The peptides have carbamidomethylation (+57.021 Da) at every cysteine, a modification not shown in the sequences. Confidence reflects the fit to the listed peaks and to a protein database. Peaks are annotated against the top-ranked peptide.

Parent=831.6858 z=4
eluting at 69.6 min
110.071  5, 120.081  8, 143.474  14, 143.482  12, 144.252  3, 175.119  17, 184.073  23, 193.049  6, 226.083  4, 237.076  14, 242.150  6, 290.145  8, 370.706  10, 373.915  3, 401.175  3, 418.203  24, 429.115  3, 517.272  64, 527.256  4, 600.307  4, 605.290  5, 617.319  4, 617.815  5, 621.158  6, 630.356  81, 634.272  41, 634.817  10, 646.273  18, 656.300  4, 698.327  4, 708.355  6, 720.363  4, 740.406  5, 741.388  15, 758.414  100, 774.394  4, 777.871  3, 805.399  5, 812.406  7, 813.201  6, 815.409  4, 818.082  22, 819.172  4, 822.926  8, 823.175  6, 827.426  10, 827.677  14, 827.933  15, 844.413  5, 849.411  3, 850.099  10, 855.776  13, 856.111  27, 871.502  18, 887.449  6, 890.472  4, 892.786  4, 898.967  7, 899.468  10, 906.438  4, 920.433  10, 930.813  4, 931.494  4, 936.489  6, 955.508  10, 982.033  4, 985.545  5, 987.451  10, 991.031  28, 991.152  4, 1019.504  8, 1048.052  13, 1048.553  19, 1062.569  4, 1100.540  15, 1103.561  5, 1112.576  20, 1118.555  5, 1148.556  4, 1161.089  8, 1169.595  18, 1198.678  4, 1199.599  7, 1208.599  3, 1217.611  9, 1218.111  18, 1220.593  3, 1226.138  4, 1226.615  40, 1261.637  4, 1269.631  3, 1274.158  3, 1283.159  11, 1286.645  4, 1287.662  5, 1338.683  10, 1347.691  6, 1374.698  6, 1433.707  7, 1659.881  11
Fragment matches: immonium H (110.071) | immonium F (120.081) | y1 (175.119) | internal LQ (242.150) | y2 (290.145) | y6-H2O^2 (370.706) | y3-NH3 (401.175) | y3 (418.203) | y4 (517.272) | y5 (630.356) | y6-H2O (740.406) | y6-NH3 (741.388) | y6 (758.414) | b14^2 (774.394) | p-NH3^4 (827.426) | p-NH3^4+i (827.677) | p-NH3^4+2i (827.933) | b23^3 (856.111) | y7 (871.502) | b16-H2O^2 (890.472) | b16^2 (899.468) | b25^3 (936.489) | y8 (985.545) | b19^2 (1048.553) | y18^2 (1062.569) | b21-H2O^2 (1161.089) | b22-H2O^2 (1218.111) | b12-H2O (1269.631) | b24-H2O^2 (1338.683) | b24^2 (1347.691)
Rank 1: [Carbamyl]-MGETVRPSSIVSFLLHIANENNLQIVQDR
Conf.: long shot
Neutral mass: 3322.714 Da

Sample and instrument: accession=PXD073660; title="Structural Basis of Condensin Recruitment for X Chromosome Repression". The analysed material came from Caenorhabditis elegans. Sample details: treatment: BS3 cross-linking; dose: 0.5 mM BS3; extract: in-gel trypsin digest of cross-linked bands. The proteins were cleaved with trypsin. Mass spectrometer: Orbitrap Ascend.